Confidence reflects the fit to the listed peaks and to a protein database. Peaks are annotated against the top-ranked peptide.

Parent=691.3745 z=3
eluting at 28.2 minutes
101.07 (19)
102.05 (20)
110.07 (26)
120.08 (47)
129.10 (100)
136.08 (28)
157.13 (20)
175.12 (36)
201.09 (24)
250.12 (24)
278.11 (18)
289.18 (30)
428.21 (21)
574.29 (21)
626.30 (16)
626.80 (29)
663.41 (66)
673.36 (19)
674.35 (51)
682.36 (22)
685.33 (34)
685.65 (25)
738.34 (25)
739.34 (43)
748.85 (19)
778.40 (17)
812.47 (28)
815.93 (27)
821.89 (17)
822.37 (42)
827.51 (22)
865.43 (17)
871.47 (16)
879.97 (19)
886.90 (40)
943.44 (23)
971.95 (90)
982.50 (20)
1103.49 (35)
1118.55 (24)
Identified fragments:
101.07 → imm Q
102.05 → a1
175.12 → y1
201.09 → b2
574.29 → y5
673.36 → y6
674.35 → y12 2+
815.93 → y15 2+
871.47 → y16-NH3 2+
879.97 → y16 2+
1118.55 → y10
Proposed sequence: EAIQALVTKSQETVNGEVR
Reliability: probable, 90%
Other candidates: none found
PTMs: none | Matched intensity: 23% | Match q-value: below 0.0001 | Protein's organism: Akkermansia muciniphila | Neutral mass: 2071.102 Da | Stretches of unproven order: E1-A2, A5-V7, T8-K9, S10-T13, N15-V18

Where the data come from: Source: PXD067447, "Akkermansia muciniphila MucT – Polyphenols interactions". Source species: Akkermansia muciniphila ATCC BAA-835. Experimental condition: strain: MucT (ATCC BAA-835); material: cells; medium: basal medium; treatment: vehicle control; time: 21 h. Digestion was done with trypsin. The peptide ions were fragmented by HCD; the mass spectrometer was Orbitrap Exploris 480.